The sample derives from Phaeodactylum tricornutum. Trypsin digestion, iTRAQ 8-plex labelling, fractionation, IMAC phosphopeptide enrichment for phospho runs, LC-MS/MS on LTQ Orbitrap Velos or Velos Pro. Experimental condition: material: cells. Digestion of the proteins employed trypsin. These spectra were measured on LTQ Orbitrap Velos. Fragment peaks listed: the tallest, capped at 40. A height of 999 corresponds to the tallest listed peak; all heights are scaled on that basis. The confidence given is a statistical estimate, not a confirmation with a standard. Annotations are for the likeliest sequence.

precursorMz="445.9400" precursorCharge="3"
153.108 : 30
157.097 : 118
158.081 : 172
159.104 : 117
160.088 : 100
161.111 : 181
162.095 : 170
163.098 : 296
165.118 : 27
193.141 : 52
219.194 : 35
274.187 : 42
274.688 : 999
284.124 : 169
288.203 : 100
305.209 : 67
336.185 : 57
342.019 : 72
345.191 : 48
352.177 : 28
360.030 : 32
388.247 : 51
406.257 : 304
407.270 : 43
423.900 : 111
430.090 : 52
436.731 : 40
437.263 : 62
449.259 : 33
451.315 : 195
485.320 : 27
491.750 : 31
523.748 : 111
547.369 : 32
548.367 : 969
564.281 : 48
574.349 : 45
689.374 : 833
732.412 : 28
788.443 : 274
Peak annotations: y1 451.315; y2 548.367; y2^2 274.688; b1 406.257; b3 574.349; b4 689.374; b5 788.443; internal PAD 284.124; whole tag 305.209
Proposed peptide: (+304.21)-TPADVPK(+304.21)
Conf.: 0.98
Lower-ranked matches: none
Chemical formula: C46[13C]14H102N14[15N]2O17 | Explained intensity: 62% | Measured neutral mass: 1334.798 Da | Stretches of unproven order: P2-A3